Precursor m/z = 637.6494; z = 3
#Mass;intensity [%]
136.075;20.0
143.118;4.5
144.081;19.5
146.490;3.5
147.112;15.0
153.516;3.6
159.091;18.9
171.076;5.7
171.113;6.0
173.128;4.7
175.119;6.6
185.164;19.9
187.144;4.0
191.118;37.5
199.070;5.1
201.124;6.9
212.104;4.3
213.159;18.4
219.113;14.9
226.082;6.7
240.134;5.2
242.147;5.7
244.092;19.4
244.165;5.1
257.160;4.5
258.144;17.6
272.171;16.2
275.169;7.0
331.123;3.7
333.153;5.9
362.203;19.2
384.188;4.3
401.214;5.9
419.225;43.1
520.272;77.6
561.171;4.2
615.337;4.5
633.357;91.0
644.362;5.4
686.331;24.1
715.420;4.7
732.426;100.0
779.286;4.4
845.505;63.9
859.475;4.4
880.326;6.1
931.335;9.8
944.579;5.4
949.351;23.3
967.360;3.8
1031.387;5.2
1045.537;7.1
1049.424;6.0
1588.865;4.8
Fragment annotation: 147.112 [y1 +K], 275.169 [y2 +Q], 362.203 [y3 +S], 419.225 [y4 +G], 520.272 [y5 +T], 633.357 [y6 +L], 732.426 [y7 +V], 845.505 [y8 +I], 944.579 [y9 +V], 219.113 [b2 +AF], 333.153 [b3 +N], 779.286 [b7], 880.326 [b8 +T], 967.360 [b9 +S], 257.160 [y2-H2O], 258.144 [y2-NH3], 401.214 [y4-H2O], 615.337 [y6-H2O], 949.351 [b9-H2O], 191.118 [a2], 185.164 [internal VI-CO], 213.159 [internal VI], 226.082 [internal NE-H2O], 244.092 [internal NE], 331.123 [internal NES]
Best hit: AFNESDDTSVIVLTGSQK (near certain, 99%)
PTMs: none; Formula: C81H131N21O32; Theoretical neutral mass: 1909.9269 Da; Mass error: -0.3 ppm; Matched intensity: 73%; Cleavages seen: 13 of 17; Protein: Probable enoyl-CoA hydratase, mitochondrial (BJF96_g3149, A0AA45ANS5); Position in protein: 72-89; Organism: Verticillium dahliae; Order taken from the database: A1-F2, E4-D7

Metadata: The specimen is from Verticillium dahliae JR2. The sample: strain: JR2; material: mycelium; medium: potato dextrose medium; time: 72 h growth; extract: GFP-Trap affinity pull-down. Digestion protease: trypsin. Which instrument? Q Exactive HF. These are deconvoluted peaks, so an ion of higher charge, the precursor included, can appear at its 1+ m/z.